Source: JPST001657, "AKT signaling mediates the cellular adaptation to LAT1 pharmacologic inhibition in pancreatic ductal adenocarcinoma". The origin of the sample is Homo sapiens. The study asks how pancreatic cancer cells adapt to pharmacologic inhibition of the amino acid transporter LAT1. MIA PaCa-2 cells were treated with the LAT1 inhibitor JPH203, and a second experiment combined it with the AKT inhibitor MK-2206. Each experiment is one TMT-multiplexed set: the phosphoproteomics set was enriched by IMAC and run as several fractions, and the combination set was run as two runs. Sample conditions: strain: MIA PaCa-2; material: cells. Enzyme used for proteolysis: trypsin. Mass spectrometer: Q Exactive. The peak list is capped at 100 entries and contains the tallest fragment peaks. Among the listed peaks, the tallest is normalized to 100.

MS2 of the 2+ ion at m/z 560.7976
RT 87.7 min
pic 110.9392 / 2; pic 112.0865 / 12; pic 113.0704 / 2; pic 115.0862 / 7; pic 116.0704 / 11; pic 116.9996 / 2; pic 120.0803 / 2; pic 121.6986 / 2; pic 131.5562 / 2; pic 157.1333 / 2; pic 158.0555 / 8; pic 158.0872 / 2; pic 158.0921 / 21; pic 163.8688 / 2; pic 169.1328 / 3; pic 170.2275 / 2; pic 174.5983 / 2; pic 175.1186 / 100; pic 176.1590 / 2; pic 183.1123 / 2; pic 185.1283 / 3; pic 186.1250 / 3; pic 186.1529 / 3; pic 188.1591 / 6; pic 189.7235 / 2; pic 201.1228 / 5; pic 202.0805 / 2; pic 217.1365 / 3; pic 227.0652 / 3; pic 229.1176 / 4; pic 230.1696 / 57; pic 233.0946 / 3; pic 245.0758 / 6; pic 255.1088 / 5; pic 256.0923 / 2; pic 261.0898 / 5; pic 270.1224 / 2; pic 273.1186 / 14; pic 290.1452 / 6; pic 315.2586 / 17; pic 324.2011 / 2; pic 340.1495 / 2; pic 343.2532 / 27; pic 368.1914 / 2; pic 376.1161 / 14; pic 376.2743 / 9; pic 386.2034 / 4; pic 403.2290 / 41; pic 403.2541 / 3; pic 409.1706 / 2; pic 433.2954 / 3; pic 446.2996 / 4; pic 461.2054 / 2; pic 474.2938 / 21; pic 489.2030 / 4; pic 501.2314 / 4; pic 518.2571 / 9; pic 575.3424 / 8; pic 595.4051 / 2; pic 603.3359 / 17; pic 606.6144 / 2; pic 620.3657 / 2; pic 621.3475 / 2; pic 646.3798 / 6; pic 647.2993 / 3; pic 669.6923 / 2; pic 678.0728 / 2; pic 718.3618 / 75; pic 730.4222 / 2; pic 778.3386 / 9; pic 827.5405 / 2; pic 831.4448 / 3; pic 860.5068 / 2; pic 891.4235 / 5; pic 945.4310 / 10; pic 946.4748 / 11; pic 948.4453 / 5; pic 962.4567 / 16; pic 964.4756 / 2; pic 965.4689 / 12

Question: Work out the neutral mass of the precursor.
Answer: The calculation (m/z − 1.00728) × 2 returns 1119.581 Da.

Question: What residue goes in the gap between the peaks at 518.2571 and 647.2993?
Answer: It works out to 129.0422, which fits glutamate (E) (residue mass 129.0426).

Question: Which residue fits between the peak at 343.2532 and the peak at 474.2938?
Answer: Here the gap is 131.0406, a match for methionine (M) with its residue mass of 131.0405.

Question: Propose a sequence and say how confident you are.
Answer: [+229.1629]-LMEDLDR
Chance of being right: 0.99
Also possible: none

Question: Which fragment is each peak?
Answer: 112.0865 Imm-R-NH3; 158.0921 y1-NH3+; 175.1186 y1+; 201.1228 internal DL-CO; 227.0652 internal ED-H2O; 229.1176 internal DL; 230.1696 cleaved tag; 233.0946 internal ME-CO; 245.0758 internal ED; 261.0898 internal ME; 273.1186 y2-NH3+; 290.1452 y2+; 315.2586 a1+; 343.2532 b1+; 376.1161 internal MED; 386.2034 y3-NH3+; 403.2290 y3+; 446.2996 a2+; 474.2938 b2+; 489.2030 internal MEDL; 501.2314 y4-NH3+; 518.2571 y4+; 575.3424 a3+; 603.3359 b3+; 647.2993 y5+; 718.3618 b4+; 778.3386 y6+; 831.4448 b5+; 946.4748 b6+

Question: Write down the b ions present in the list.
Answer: b1, b2, b3, b4, b5 and b6.

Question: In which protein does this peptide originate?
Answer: Protein S100-A6 (S100A6, P06703), residues 56 to 62.

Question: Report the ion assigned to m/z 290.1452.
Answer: At m/z 290.1452 the ion is y2+, which denotes the last 2 residues (DR), charge 1+.